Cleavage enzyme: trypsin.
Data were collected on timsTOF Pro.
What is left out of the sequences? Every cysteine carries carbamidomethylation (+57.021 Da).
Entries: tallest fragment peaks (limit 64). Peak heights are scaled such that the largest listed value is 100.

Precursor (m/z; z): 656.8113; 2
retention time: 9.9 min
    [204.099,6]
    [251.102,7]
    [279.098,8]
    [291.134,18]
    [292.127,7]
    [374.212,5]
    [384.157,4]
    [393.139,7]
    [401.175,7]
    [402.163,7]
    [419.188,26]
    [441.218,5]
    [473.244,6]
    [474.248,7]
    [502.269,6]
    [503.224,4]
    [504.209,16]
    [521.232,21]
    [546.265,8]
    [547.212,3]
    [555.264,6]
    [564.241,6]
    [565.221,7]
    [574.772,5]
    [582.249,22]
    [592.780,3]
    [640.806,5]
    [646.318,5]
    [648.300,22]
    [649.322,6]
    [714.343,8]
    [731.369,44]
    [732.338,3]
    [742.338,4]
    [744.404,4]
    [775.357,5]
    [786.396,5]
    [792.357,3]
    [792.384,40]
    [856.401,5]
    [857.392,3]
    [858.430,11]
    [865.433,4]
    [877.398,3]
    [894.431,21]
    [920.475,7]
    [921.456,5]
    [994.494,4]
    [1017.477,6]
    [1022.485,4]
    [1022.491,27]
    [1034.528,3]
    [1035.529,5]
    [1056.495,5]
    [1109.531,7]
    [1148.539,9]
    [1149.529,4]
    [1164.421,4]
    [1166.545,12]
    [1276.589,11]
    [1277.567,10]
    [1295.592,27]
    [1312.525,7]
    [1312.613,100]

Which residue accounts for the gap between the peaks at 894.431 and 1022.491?
Gap: 128.060 | Match: glutamine (Q) | Residue mass: 128.059

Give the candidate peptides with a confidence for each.
YDNKPLYQSGQ
Match confidence: near certain, 99%

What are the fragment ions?
204.099 (y2), 291.134 (y3), 419.188 (y4), 582.249 (y5), 792.384 (y7), 920.475 (y8), 1034.528 (y9), 279.098 (b2), 393.139 (b3), 521.232 (b4), 731.369 (b6), 894.431 (b7), 1022.491 (b8), 1109.531 (b9), 555.264 (b9 2+), 1166.545 (b10), 401.175 (y4-H2O), 402.163 (y4-NH3), 564.241 (y5-H2O), 565.221 (y5-NH3), 775.357 (y7-NH3), 503.224 (b4-H2O), 504.209 (b4-NH3), 714.343 (b6-NH3), 877.398 (b7-NH3), 546.265 (b9-H2O 2+), 1148.539 (b10-H2O), 1149.529 (b10-NH3), 574.772 (b10-H2O 2+), 251.102 (a2), 994.494 (a8), 648.300 (parent-NH3 2+), 1312.613 (parent), 292.127 (internal-YQ), 646.318 (internal-PLYQSG)

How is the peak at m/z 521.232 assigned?
The signal at m/z 521.232 corresponds to b4, namely the first 4 residues (YDNK), charge 1+.

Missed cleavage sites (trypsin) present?
No, none.

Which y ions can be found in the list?
y2, y3, y4, y5, y7, y8 and y9.